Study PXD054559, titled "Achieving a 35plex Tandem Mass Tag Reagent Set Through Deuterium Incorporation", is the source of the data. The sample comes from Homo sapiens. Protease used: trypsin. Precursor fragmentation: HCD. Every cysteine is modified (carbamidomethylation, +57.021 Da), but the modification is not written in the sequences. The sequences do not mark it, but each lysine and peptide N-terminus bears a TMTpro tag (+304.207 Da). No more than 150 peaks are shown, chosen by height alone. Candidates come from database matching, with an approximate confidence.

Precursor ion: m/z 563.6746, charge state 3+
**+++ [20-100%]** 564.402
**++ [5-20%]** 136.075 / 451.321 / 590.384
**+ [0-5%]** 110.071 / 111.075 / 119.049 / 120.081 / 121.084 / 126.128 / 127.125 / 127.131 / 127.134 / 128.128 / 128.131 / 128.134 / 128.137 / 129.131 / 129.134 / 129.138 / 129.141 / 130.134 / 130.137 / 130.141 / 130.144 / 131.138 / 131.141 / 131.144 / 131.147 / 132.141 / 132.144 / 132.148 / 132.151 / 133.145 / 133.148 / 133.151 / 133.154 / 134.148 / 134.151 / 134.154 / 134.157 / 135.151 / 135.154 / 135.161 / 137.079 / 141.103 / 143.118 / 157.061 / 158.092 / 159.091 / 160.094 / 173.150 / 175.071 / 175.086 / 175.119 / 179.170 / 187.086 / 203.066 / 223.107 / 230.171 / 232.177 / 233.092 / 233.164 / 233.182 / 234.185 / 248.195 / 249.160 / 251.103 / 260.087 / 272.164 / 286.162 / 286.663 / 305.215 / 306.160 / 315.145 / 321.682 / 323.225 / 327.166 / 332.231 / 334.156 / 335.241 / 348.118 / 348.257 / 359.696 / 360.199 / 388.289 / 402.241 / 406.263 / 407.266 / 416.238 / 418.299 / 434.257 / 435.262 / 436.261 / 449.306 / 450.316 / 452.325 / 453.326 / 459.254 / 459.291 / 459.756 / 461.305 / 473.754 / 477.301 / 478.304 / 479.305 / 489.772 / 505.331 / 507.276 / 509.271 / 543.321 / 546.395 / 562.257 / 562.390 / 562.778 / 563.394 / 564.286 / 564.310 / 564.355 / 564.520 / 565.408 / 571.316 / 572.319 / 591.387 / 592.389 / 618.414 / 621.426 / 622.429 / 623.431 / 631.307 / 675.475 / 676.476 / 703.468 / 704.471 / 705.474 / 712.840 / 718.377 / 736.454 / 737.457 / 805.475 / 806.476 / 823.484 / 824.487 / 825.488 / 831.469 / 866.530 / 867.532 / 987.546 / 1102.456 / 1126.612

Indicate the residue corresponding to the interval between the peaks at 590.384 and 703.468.
Gap of 113.084 observed, consistent with residue mass 113.084 for leucine or isoleucine (L/I).

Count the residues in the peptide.
10 amino acid residues.

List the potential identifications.
TALIYSDGLK, near certain

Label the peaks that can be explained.
* 126.128 = reporter ion
* 127.125 = reporter ion
* 127.131 = reporter ion
* 127.134 = reporter ion
* 128.128 = reporter ion
* 128.131 = reporter ion
* 128.134 = reporter ion
* 128.137 = reporter ion
* 129.131 = reporter ion
* 129.134 = reporter ion
* 129.138 = reporter ion
* 129.141 = reporter ion
* 130.134 = reporter ion
* 130.137 = reporter ion
* 130.141 = reporter ion
* 130.144 = reporter ion
* 131.138 = reporter ion
* 131.141 = reporter ion
* 131.144 = reporter ion
* 131.147 = reporter ion
* 132.141 = reporter ion
* 132.144 = reporter ion
* 132.148 = reporter ion
* 132.151 = reporter ion
* 133.145 = reporter ion
* 133.148 = reporter ion
* 133.151 = reporter ion
* 133.154 = reporter ion
* 134.148 = reporter ion
* 134.151 = reporter ion
* 134.154 = reporter ion
* 134.157 = reporter ion
* 135.151 = reporter ion
* 135.154 = reporter ion
* 135.161 = reporter ion
* 136.075 = imm(Y)
* 137.079 = imm(Y) isotope
* 175.071 = SD-CO internal
* 203.066 = SD internal
* 223.107 = YS-CO internal
* 233.092 = YS-H2O internal
* 251.103 = YS internal
* 260.087 = SDG internal
* 305.215 = tag ion
* 406.263 = b1
* 407.266 = b1 isotope
* 449.306 = a2
* 451.321 = y1
* 452.325 = y1 isotope
* 453.326 = y1 2nd isotope
* 459.291 = b2-H2O
* 477.301 = b2
* 478.304 = b2 isotope
* 479.305 = b2 2nd isotope
* 546.395 = y2-H2O
* 590.384 = b3
* 591.387 = b3 isotope
* 592.389 = b3 2nd isotope
* 621.426 = y3
* 622.429 = y3 isotope
* 623.431 = y3 2nd isotope
* 675.475 = a4
* 676.476 = a4 isotope
* 703.468 = b4
* 704.471 = b4 isotope
* 705.474 = b4 2nd isotope
* 736.454 = y4
* 737.457 = y4 isotope
* 805.475 = y5-H2O
* 823.484 = y5
* 824.487 = y5 isotope
* 825.488 = y5 2nd isotope
* 866.530 = b5